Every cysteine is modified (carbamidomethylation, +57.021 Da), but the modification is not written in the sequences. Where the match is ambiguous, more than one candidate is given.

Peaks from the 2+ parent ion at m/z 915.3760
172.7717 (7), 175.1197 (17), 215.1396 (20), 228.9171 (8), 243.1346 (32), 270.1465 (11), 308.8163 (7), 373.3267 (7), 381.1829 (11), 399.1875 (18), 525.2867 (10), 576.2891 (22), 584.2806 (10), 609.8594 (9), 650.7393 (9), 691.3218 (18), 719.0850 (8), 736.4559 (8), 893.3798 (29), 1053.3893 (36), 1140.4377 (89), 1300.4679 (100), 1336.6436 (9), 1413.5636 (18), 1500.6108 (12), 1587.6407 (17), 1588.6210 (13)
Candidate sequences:
#1 LESSLCSCSDDCLQR: firm
Mods: only the fixed ones | Calculated monoisotopic mass: 1828.7390 Da | Precursor error: -0.8 ppm | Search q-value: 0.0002 | Measured neutral mass: 1828.737 Da | Order not shown by the fragments: L1-E2, S9-D10, C12-Q14
Assigned peaks: 175.1197 -> y1, 576.2891 -> y4, 691.3218 -> y5, 893.3798 -> y7, 1053.3893 -> y8, 1140.4377 -> y9, 1300.4679 -> y10, 650.7393 -> y10++, 1413.5636 -> y11, 1500.6108 -> y12, 1587.6407 -> y13, 243.1346 -> b2, 399.1875 -> b4-H2O, 215.1396 -> a2

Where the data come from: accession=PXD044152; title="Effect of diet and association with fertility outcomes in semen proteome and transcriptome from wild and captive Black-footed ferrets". Organism(s): Mustela nigripes. Sample details: material: semen (pooled by diet group); method: C18 nanoLC 60 min, Orbitrap Exploris 480, data-dependent acquisition. The digestion used trypsin.